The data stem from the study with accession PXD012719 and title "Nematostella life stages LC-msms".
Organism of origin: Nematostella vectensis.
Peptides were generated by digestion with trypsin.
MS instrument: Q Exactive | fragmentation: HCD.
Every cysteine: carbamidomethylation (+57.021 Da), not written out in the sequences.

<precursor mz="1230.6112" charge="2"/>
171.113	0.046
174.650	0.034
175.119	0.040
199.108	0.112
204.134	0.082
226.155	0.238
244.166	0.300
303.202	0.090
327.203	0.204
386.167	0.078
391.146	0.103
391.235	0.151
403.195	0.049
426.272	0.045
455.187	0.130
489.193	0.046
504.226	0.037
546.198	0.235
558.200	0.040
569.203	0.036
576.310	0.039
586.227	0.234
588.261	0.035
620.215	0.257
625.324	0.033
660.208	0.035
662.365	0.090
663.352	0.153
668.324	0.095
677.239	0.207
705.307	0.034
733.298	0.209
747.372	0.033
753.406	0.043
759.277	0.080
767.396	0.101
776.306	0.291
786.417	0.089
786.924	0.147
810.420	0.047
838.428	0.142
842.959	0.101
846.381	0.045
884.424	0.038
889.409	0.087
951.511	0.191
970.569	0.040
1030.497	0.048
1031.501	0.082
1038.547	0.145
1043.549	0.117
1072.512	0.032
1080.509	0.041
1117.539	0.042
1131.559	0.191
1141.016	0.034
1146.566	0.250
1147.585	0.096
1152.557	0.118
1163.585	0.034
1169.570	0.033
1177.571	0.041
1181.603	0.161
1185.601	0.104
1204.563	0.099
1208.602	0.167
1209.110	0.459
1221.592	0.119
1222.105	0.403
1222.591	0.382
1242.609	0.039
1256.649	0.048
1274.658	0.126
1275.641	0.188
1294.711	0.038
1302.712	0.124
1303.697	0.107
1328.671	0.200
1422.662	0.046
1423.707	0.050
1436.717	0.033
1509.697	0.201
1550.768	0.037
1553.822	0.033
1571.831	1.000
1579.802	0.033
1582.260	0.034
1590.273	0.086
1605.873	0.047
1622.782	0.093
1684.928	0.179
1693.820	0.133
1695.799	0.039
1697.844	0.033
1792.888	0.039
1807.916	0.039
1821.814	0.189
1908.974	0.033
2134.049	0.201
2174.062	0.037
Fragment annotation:
204.134  y2 +GK
303.202  y3 +V
576.310  y5 +CL
663.352  y6 +S
810.420  y7 +F
1030.497  y9 +GY
1117.539  y10 +S
1204.563  y11 +S
1422.662  y13 +FA
1509.697  y14 +S
1622.782  y15 +I
1693.820  y16 +A
1792.888  y17 +V
1131.559  y21(2+)
199.108  b2 +TP
327.203  b3 +K
668.324  b6 +PED
767.396  b7 +V
838.428  b8 +A
951.511  b9 +I
1038.547  b10 +S
1185.601  b11 +F
1256.649  b12 +A
171.113  a2
1221.592  p-H2O(2+)
1222.105  p-NH3(2+)
558.200  int(YFSC)
Candidate peptides:
1. TPKPEDVAISFASSGYFSCLVGK 99%
Mods: only the fixed ones | Precursor mass error: +1.5 ppm | Intensity explained: 26% | Bond coverage: 16 of 22 | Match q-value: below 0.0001 | Species: Nematostella vectensis | Order taken from the database: T1-P2, P4-D6, G15-Y16, C19-L20, G22-K23